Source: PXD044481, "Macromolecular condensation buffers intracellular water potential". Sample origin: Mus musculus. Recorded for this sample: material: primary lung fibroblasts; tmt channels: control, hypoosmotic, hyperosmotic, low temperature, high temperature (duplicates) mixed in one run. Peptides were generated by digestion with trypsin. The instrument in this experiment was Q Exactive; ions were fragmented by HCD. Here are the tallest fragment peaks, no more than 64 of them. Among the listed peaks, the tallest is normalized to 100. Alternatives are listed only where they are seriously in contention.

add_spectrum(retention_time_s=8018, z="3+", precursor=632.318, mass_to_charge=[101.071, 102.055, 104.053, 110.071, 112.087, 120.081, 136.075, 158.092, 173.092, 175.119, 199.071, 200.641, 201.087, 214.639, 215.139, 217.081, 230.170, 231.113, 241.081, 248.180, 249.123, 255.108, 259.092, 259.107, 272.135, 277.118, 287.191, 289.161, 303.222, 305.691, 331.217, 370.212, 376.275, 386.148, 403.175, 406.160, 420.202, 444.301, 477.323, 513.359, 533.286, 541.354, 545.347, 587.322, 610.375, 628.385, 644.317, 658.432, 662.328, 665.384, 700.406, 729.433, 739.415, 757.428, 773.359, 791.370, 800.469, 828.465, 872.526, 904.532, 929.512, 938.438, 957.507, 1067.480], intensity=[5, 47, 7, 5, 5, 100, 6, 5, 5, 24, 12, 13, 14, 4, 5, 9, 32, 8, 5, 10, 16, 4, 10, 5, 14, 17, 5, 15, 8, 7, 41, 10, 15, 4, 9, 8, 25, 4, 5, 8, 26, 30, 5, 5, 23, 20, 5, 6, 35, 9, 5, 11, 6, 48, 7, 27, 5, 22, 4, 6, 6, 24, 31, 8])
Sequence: (+229.16)-TPLSEAEFEEIMNR (confidence 99%)
PTMs: a TMT 6/10/11-plex tag on the N-terminus
Intensity explained: 84%
Bonds covered: 12 of 13
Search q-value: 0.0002
From protein: Cleavage and polyadenylation specificity factor subunit 6 (Cpsf6, Q6NVF9)
Residues: 407-420
Residues whose order the peaks leave open: P2-L3
Peak identities:
- imm(E), 102.055
- imm(M), 104.053
- imm(R-NH3), 112.087
- imm(F), 120.081
- y1-NH3, 158.092
- int EA-CO, 173.092
- y1, 175.119
- int SE-H2O, 199.071
- int EA, 201.087
- int SE, 217.081
- intact tag, 230.170
- int EE-H2O, 241.081
- int EF-CO, 249.123
- int EE, 259.092
- int EF-H2O, 259.107
- y2-NH3, 272.135
- int EF, 277.118
- y2, 289.161
- a1, 303.222
- b1, 331.217
- y3-NH3, 403.175
- int EFE, 406.160
- y3, 420.202
- a3, 513.359
- y4, 533.286
- b3, 541.354
- b4-H2O, 610.375
- b4, 628.385
- y5-H2O, 644.317
- y5, 662.328
- a5, 729.433
- b5-H2O, 739.415
- b5, 757.428
- y6-H2O, 773.359
- y6, 791.370
- a6, 800.469
- b6, 828.465
- a7, 929.512
- y7, 938.438
- b7, 957.507
- y8, 1067.480